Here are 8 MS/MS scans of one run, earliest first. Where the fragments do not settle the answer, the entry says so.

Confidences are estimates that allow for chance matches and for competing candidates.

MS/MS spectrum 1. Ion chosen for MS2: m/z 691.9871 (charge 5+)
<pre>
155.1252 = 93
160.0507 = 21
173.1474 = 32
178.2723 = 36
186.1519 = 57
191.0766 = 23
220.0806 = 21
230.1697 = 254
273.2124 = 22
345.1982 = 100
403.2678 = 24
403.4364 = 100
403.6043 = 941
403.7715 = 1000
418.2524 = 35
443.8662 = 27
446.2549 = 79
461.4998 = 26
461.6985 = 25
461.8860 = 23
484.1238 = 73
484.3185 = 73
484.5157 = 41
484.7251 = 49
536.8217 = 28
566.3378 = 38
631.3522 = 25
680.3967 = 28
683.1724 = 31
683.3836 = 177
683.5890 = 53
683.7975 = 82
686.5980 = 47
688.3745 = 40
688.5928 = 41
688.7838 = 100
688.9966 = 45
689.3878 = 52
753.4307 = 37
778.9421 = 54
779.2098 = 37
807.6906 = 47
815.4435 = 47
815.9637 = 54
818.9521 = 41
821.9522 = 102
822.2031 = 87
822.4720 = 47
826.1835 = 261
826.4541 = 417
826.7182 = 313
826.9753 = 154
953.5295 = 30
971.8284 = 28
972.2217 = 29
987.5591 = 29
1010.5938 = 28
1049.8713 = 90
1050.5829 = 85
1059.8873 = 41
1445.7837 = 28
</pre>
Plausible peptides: unknown
Precursor neutral mass: 3454.899 Da

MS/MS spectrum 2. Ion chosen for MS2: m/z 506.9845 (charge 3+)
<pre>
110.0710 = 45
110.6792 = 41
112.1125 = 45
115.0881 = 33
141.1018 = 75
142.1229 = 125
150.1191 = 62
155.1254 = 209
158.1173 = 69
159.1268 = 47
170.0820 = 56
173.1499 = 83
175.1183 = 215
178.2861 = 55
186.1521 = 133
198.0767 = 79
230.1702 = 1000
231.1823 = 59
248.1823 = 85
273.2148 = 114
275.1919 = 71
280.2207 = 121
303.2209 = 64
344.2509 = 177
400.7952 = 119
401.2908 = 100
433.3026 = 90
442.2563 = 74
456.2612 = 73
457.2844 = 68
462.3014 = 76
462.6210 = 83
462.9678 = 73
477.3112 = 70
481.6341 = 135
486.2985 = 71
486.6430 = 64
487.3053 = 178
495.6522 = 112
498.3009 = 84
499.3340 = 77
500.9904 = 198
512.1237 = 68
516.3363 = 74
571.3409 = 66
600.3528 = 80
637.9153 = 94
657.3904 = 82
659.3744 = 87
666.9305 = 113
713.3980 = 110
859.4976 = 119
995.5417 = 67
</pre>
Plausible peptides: not identified
Precursor neutral mass: 1517.932 Da

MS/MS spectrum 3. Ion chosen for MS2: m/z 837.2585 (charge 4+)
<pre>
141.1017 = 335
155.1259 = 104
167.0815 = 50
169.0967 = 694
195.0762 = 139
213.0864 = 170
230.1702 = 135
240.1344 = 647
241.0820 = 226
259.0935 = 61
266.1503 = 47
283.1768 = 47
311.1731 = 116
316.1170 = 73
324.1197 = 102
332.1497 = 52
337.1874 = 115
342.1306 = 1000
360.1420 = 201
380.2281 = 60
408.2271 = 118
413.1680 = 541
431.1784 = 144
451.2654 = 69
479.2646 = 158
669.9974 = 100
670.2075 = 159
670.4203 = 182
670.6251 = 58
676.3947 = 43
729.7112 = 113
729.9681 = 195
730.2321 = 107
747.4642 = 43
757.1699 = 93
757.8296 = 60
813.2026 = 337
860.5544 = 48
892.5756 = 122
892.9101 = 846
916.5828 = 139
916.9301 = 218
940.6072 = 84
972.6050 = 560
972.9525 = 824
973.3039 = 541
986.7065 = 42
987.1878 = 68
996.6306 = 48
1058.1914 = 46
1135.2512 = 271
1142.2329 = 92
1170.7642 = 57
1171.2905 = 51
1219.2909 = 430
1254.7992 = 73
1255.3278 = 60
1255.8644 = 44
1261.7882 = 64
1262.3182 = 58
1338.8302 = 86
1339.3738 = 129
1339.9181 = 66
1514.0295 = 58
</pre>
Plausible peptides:
1) [Acetyl]-SETAPAAPAAPAPAEK[TMT6plex]TPVK[TMT6plex]K[TMT6plex]K[TMT6plex]AR | 90%
Molecular formula: C139[13C]16H261N35[15N]4O41
Mass error: +2.8 ppm
Source protein: Histone H1.4 (H1-4, P10412)
Precursor neutral mass: 3345.005 Da
Fragment matches: 141.1017 -> internal AP-CO; 169.0967 -> internal AP; 230.1702 -> whole tag; 240.1344 -> internal APA; 241.0820 -> b2-H2O; 259.0935 -> b2; 266.1503 -> internal PAP; 311.1731 -> internal APAA; 332.1497 -> a3; 337.1874 -> internal PAAP; 342.1306 -> b3-H2O; 360.1420 -> b3; 413.1680 -> b4-H2O; 431.1784 -> b4; 757.1699 -> y12+++; 813.2026 -> y14+++; 860.5544 -> y16+++; 892.9101 -> y17+++; 916.5828 -> y18+++; 972.6050 -> y20+++; 1135.2512 -> y12++; 1170.7642 -> y13++; 1219.2909 -> y14++; 1254.7992 -> y15++; 1338.8302 -> y17++; 1514.0295 -> y7

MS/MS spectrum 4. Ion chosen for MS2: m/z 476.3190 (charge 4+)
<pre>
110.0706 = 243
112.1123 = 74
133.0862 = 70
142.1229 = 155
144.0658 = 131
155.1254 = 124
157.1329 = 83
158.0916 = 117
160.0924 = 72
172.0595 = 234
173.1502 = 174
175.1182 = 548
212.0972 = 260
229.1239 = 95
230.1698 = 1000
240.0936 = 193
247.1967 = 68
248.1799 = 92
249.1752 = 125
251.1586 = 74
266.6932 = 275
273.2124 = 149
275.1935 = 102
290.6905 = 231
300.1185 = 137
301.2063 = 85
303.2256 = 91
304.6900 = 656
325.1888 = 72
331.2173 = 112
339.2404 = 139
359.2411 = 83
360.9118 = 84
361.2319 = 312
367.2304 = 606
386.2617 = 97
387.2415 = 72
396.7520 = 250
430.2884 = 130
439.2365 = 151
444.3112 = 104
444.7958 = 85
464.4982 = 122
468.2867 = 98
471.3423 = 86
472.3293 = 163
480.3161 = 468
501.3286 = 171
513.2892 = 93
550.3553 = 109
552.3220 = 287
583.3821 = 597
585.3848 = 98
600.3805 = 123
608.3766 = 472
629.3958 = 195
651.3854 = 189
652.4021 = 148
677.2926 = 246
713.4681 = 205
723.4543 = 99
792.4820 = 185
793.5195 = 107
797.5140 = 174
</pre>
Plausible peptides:
1) [TMT6plex]-TVAQIK[TMT6plex]ATVK[TMT6plex]R | 55%
2) other | 45%
Precursor neutral mass: 1901.247 Da
Fragment matches: 158.0916 -> y1-NH3; 175.1182 -> y1; 230.1698 -> whole tag; 266.6932 -> y2++; 303.2256 -> a1; 331.2173 -> b1; 430.2884 -> b2; 501.3286 -> b3; 550.3553 -> b6++

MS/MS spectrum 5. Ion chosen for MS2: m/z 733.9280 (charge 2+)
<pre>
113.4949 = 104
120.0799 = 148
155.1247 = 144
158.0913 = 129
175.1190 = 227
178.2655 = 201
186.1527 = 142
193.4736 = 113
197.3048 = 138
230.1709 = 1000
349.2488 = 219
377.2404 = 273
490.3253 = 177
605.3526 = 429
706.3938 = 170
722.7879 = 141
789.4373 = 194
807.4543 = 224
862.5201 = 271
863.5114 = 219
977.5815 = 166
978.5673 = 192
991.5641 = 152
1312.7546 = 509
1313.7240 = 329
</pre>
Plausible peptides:
1) [TMT6plex]-FIDTTLAITSR | 90%
Molecular formula: C63[13C]4H112N15[15N]O20
Mass error: +4.8 ppm
Source protein: Mitochondrial import inner membrane translocase subunit Tim8 B (TIMM8B, Q9Y5J9)
Precursor neutral mass: 1465.841 Da
Fragment matches: 120.0799 -> imm(F); 158.0913 -> y1-NH3; 175.1190 -> y1; 230.1709 -> whole tag; 349.2488 -> a1; 377.2404 -> b1; 490.3253 -> b2; 605.3526 -> b3; 706.3938 -> b4; 789.4373 -> b5-H2O; 807.4543 -> b5; 991.5641 -> b7

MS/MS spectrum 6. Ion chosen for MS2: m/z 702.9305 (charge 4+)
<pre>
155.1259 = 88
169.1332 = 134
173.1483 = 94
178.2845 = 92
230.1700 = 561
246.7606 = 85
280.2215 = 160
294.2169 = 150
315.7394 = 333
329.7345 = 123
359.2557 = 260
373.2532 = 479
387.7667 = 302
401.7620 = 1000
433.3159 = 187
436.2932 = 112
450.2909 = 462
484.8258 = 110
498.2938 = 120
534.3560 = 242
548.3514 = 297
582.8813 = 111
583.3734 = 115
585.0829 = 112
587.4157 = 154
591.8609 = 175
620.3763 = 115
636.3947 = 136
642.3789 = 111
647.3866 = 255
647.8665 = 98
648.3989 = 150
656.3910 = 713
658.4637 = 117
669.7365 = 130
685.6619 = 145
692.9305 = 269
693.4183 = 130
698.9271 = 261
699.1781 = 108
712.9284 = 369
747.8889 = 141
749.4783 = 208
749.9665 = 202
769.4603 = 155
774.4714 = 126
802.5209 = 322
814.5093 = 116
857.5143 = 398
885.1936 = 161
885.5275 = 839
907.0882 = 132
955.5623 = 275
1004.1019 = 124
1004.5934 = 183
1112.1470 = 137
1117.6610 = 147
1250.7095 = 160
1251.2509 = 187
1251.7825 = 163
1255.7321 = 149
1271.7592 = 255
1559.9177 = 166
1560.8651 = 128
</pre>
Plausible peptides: unknown
Precursor neutral mass: 2807.693 Da

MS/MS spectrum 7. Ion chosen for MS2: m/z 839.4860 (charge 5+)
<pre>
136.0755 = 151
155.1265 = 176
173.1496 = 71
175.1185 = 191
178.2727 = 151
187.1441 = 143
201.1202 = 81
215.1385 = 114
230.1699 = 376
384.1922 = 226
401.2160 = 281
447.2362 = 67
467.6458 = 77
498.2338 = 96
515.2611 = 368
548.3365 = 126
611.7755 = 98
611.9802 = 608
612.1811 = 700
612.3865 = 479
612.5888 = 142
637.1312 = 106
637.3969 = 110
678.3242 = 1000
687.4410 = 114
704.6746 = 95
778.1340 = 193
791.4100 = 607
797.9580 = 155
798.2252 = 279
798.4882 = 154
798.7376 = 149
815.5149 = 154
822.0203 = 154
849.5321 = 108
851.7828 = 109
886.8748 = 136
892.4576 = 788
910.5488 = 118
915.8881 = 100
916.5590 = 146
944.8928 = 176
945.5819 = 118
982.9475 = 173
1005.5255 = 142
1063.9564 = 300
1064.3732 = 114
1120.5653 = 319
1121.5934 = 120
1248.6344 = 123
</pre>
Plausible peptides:
1) [TMT6plex]-NLK[TMT6plex]K[TMT6plex]VEQDTETK[TMT6plex]ITISSLQDLTLYNPER | 99%
Molecular formula: C174[13C]16H318N42[15N]4O58
Mass error: +4.0 ppm
Precursor neutral mass: 4192.394 Da
Fragment matches: 136.0755 -> imm(Y); 175.1185 -> y1; 187.1441 -> internal IT-CO; 215.1385 -> internal IT; 230.1699 -> whole tag; 384.1922 -> y3-NH3; 401.2160 -> y3; 498.2338 -> y4-NH3; 515.2611 -> y4; 548.3365 -> b8+++; 678.3242 -> y5; 791.4100 -> y6; 815.5149 -> b13+++; 822.0203 -> b8++; 886.8748 -> b15+++; 892.4576 -> y7; 915.8881 -> b16+++; 944.8928 -> b17+++; 1005.5255 -> y8; 1120.5653 -> y9; 1248.6344 -> y10

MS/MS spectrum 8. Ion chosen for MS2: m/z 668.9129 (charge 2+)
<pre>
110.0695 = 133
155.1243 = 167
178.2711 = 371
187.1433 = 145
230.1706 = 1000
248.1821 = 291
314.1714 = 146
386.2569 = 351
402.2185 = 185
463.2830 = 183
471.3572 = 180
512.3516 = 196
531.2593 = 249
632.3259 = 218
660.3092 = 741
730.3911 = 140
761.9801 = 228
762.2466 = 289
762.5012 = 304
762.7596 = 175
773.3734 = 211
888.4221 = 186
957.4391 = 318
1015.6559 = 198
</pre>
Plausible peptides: unidentified
Precursor neutral mass: 1335.811 Da

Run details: The study covers Homo sapiens and Rattus norvegicus. Proteolysis: Arg-C. Mass spectrometer: Orbitrap Fusion Lumos. Fragmentation method: HCD.